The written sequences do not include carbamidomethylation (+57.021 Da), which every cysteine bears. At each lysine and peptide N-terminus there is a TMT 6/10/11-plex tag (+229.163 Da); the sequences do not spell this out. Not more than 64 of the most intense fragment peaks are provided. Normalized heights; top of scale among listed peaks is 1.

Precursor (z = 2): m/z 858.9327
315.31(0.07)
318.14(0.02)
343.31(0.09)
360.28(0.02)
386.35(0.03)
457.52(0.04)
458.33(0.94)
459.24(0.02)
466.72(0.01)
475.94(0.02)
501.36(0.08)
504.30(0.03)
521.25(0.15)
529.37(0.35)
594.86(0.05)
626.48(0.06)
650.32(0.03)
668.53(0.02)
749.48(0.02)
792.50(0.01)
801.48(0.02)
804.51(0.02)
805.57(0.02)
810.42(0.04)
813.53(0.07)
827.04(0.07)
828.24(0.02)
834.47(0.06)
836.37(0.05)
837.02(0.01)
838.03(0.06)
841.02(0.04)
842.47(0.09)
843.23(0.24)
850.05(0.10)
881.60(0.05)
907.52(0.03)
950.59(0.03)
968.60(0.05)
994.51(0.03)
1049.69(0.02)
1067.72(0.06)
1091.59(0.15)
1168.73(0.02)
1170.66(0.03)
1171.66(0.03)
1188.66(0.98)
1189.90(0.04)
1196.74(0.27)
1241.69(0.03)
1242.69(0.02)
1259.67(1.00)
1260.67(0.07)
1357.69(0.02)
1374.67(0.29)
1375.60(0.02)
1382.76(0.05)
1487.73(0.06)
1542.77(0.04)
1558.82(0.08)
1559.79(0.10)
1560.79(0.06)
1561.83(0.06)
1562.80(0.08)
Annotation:
m/z 315.31: a1
m/z 343.31: b1
m/z 458.33: b2
m/z 459.24: b2 isotope
m/z 501.36: a3
m/z 504.30: y3-NH3
m/z 521.25: y3
m/z 529.37: b3
m/z 594.86: y10++
m/z 626.48: b4
m/z 650.32: y4
m/z 749.48: y5
m/z 792.50: b6-H2O
m/z 810.42: b6
m/z 836.37: y6
m/z 850.05: p-H2O++
m/z 881.60: b7
m/z 907.52: y7
m/z 950.59: b8-H2O
m/z 968.60: b8
m/z 994.51: y8
m/z 1049.69: b9-H2O
m/z 1067.72: b9
m/z 1091.59: y9
m/z 1170.66: y10-H2O
m/z 1188.66: y10
m/z 1196.74: b10
m/z 1241.69: y11-H2O
m/z 1259.67: y11
m/z 1260.67: y11 isotope
m/z 1357.69: y12-NH3
m/z 1374.67: y12
m/z 1375.60: y12 isotope
m/z 1382.76: b11
m/z 1542.77: b12
Match: IDAPPSASVEWCR (firm)
Precursor error: +0.3 ppm | Protein: DENN domain-containing protein 4C (DENND4C, Q5VZ89) | Location: 1889-1901 | Species: Homo sapiens | Observed mass: 1715.851 Da | Order not shown by the fragments: none

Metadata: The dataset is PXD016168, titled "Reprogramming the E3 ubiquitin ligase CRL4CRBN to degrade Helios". Biological source: Homo sapiens. Conditions of this sample: run type: fraction series; strain: Jurkat; material: cells; health: T-cell acute lymphoblastic leukemia cell line; time: 4 hours; tmt channels: vehicle (DMSO) x3, ALV1 1 µM, ALV2 1 µM; fraction: 14. Proteolysis: trypsin. Acquired on Orbitrap Fusion Lumos with CID. Fragment tolerance: 0.5 m/z.